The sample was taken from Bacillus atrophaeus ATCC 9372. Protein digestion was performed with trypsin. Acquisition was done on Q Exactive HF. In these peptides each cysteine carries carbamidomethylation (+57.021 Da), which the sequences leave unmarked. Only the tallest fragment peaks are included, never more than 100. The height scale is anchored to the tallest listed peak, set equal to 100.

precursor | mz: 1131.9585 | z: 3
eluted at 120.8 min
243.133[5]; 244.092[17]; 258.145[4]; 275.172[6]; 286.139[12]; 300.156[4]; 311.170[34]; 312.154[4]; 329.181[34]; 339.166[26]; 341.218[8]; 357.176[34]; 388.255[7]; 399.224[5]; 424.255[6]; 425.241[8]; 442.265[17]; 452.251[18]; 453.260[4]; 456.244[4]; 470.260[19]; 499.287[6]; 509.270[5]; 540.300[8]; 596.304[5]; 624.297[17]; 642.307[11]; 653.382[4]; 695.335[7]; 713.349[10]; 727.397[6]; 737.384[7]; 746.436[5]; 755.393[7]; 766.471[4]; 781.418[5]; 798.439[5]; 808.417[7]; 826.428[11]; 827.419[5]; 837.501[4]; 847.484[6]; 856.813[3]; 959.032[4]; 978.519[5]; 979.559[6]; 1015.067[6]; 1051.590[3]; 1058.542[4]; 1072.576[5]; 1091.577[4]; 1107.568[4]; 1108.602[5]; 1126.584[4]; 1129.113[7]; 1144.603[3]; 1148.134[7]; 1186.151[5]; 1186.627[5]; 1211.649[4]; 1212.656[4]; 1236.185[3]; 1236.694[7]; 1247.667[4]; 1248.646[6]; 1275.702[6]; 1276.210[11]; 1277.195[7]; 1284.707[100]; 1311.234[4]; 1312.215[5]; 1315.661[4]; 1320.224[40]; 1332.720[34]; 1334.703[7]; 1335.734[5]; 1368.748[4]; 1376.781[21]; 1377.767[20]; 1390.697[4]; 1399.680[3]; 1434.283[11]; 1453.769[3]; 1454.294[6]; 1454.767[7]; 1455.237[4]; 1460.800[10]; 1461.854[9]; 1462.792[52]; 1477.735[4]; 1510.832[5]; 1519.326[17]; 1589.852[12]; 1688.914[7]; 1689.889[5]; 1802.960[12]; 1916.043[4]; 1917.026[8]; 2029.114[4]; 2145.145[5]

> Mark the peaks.
y2 +QK: 275.172
y3 +I: 388.255
y7: 746.436
y8 +T: 847.484
y8 2+: 424.255
y9 +M: 978.519
y10 +E: 1107.568
y12 +PK: 1332.720
y13 +K: 1460.800
y14 +E: 1589.852
y15 +V: 1688.914
y16 +N: 1802.960
y17 +L: 1916.043
y18 +L: 2029.114
y18 2+: 1015.067
y19 2+ +D: 1072.576
y20 2+ +L: 1129.113
y22 2+ +TL: 1236.185
y23 2+ +P: 1284.707
y24 2+ +A: 1320.224
y25 2+ +L: 1376.781
y26 2+ +D: 1434.283
y27 2+ +G: 1462.792
y28 2+ +L: 1519.326
b3 +EGG: 244.092
b4 +I: 357.176
b5 +L: 470.260
b7 +GD: 642.307
b8 +L: 755.393
b9 +A: 826.428
y2-NH3: 258.145
y23-H2O 2+: 1275.702
y23-NH3 2+: 1276.210
y24-H2O 2+: 1311.234
y27-NH3 2+: 1454.294
y28-NH3 2+: 1510.832
b4-H2O: 339.166
b5-H2O: 452.251
b6-H2O: 509.270
b7-H2O: 624.297
b8-H2O: 737.384
b9-H2O: 808.417
b19-NH3: 1917.026
a4: 329.181
a5: 442.265
a8: 727.397
int. LGD: 286.139
int. DLA: 300.156
int. LLN: 341.218
int. ILGD: 399.224
int. DLLN: 456.244
int. PTLLD: 540.300
int. PTLLDL: 653.382
y22 2+ 13C: 1236.694

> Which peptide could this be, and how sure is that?
EGGILGDLAPTLLDLLNVEKPKEMTGTSLIQK - secure, 99%

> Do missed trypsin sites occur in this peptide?
1, namely after K22.

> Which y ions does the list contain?
y2, y3, y7, y8, y9, y10, y12, y13, y14, y15, y16, y17, y18, y19, y20, y22, y23, y24, y25, y26, y27 and y28.

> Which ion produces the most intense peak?
Assignment for m/z 1284.707: y23 2+, i.e. the last 23 residues (PTLLDLLNVEKPKEMTGTSLIQK), charge 2+.